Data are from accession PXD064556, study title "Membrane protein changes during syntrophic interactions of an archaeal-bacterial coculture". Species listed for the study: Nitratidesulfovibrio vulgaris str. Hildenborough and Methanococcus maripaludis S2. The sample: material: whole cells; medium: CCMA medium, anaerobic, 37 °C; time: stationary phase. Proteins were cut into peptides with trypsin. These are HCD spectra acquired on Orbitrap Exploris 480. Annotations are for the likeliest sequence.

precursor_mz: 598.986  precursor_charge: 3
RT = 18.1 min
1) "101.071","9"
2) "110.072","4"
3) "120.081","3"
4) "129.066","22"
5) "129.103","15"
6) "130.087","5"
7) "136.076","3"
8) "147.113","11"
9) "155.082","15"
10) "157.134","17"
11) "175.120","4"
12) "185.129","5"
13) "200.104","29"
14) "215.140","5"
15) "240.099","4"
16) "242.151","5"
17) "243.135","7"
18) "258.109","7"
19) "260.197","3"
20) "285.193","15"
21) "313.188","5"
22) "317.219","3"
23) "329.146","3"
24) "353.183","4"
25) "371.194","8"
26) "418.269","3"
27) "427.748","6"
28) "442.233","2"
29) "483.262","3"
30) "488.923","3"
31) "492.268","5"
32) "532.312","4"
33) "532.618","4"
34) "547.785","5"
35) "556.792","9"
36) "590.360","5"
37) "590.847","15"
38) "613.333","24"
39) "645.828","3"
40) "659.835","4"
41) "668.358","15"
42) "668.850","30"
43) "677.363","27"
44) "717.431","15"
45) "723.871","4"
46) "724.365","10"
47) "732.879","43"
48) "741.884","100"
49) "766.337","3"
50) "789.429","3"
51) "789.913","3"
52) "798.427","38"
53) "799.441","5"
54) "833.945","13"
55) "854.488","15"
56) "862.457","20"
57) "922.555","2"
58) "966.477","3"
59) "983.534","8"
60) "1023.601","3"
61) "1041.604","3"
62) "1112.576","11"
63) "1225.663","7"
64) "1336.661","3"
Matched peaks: y1 +K at 147.113, y2 +I at 260.197, y3 +G at 317.219, y4 +T at 418.269, y5 +N at 532.312, y7 +GK at 717.431, y8 +H at 854.488, y8++ at 427.748, y9 +E at 983.534, y9++ at 492.268, y10 +E at 1112.576, y10++ at 556.792, y11 +L at 1225.663, y11++ at 613.333, y12++ +Q at 677.363, y13++ +E at 741.884, y14++ +I at 798.427, y14+++ at 532.618, y15++ +A at 833.945, y16++ +G at 862.457, b2 +AG at 129.066, b3 +A at 200.104, b4 +I at 313.188, b5 +E at 442.233, y1-H2O at 129.103, y1-NH3 at 130.087, y9-H2O++ at 483.262, y10-H2O++ at 547.785, y12-H2O++ at 668.358, y12-NH3++ at 668.850, y13-H2O++ at 732.879, y14-H2O++ at 789.429, y14-NH3++ at 789.913, a2 at 101.071, a4 at 285.193, int AI-CO at 157.134, int AI at 185.129, int IE-CO at 215.140, int EQ-H2O at 240.099, int QL at 242.151, int IE at 243.135, int EQ at 258.109, int IEQ-H2O at 353.183, int IEQ at 371.194, imm(H) at 110.072
First choice: AGAIEQLEEHGKNTGIK
Chance of being right: 99%
Mods: none; Chemical formula: C76H127N23O27; Theoretical neutral mass: 1793.9272 Da; Bond coverage: 15 of 16; Organism: Methanococcus maripaludis; Measured neutral mass: 1793.936 Da; Order not fixed by the main ion series: G11-K12